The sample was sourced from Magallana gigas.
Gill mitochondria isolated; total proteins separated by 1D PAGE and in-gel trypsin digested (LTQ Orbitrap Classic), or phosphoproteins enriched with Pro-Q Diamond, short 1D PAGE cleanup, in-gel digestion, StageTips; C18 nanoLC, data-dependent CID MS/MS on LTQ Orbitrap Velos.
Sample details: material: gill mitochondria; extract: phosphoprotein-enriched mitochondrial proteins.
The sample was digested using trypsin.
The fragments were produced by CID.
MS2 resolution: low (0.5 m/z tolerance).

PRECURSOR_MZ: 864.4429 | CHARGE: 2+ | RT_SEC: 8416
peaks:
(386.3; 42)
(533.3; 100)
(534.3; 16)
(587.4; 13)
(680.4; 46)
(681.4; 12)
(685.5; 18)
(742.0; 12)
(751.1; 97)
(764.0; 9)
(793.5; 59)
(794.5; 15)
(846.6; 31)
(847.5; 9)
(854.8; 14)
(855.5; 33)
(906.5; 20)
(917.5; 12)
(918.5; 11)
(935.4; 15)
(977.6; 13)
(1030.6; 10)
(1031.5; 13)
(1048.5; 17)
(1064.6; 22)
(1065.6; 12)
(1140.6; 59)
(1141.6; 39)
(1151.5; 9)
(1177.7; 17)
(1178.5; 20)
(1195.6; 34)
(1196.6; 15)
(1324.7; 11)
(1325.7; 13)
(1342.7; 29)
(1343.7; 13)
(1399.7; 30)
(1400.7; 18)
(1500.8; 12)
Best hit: NLTN[Deamidated]GYSAILFFPNR, 95%
Modified residues: deamidation on N4
Error: +2.0 ppm
Intensity explained: 79%
Cleavages seen: 9 of 14
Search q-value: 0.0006
Assigned peaks: 386.3 -> y3 | 533.3 -> y4 | 534.3 -> y4+i | 680.4 -> y5 | 681.4 -> y5+i | 742.0 -> y13-H2O(2+) | 751.1 -> y13(2+) | 793.5 -> y6 | 794.5 -> y6+i | 855.5 -> precursor-H2O(2+) | 906.5 -> y7 | 917.5 -> b9-H2O | 935.4 -> b9 | 977.6 -> y8 | 1030.6 -> b10-H2O | 1031.5 -> b10-NH3 | 1048.5 -> b10 | 1064.6 -> y9 | 1065.6 -> y9+i | 1177.7 -> b11-H2O | 1178.5 -> b11-NH3 | 1195.6 -> b11 | 1196.6 -> b11+i | 1324.7 -> b12-H2O | 1325.7 -> b12-NH3 | 1342.7 -> b12 | 1343.7 -> b12+i | 1399.7 -> y12 | 1400.7 -> y12+i | 1500.8 -> y13